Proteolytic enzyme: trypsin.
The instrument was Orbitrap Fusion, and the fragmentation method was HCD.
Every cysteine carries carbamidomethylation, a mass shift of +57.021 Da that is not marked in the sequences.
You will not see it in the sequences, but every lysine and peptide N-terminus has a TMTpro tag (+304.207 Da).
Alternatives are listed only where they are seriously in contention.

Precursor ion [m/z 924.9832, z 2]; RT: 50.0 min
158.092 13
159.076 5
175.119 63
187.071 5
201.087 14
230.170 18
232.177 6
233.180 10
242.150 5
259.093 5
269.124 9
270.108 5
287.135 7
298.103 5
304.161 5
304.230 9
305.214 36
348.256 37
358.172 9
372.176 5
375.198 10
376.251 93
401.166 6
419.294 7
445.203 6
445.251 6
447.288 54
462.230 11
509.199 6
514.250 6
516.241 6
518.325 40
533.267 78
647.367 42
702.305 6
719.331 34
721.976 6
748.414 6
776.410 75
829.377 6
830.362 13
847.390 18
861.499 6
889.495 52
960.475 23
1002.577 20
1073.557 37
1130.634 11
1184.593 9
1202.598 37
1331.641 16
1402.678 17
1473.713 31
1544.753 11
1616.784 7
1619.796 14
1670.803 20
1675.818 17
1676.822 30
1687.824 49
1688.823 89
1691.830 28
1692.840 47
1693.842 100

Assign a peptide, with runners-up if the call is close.
1. AAAEELLQGEASAER, 99%

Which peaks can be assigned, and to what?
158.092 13 y1-NH3+
159.076 5 internal AS
175.119 63 y1+
187.071 5 internal GE
201.087 14 internal AE
230.170 18 ?
232.177 6 ?
233.180 10 ?
242.150 5 internal LQ
259.093 5 internal EE
269.124 9 ?
270.108 5 ?
287.135 7 y2-NH3+
298.103 5 ?
304.161 5 y2+
304.230 9 ?
305.214 36 intact tag
348.256 37 a1+
358.172 9 y3-NH3+
372.176 5 internal EEL
375.198 10 y3+
376.251 93 b1+
401.166 6 internal AAEE
419.294 7 a2+
445.203 6 y4-NH3+
445.251 6 ?
447.288 54 b2+
462.230 11 y4+
509.199 6 ?
514.250 6 ?
516.241 6 y5-NH3+
518.325 40 b3+
533.267 78 y5+
647.367 42 b4+
702.305 6 y7-NH3+
719.331 34 y7+
721.976 6 ?
748.414 6 a5+
776.410 75 b5+
829.377 6 y8-H2O+
830.362 13 y8-NH3+
847.390 18 y8+
861.499 6 a6+
889.495 52 b6+
960.475 23 y9+
1002.577 20 b7+
1073.557 37 y10+
1130.634 11 b8+
1184.593 9 y11-H2O+
1202.598 37 y11+
1331.641 16 y12+
1402.678 17 y13+
1473.713 31 y14+
1544.753 11 ?
1616.784 7 ?
1619.796 14 ?
1670.803 20 ?
1675.818 17 ?
1676.822 30 ?
1687.824 49 ?
1688.823 89 ?
1691.830 28 ?
1692.840 47 ?
1693.842 100 ?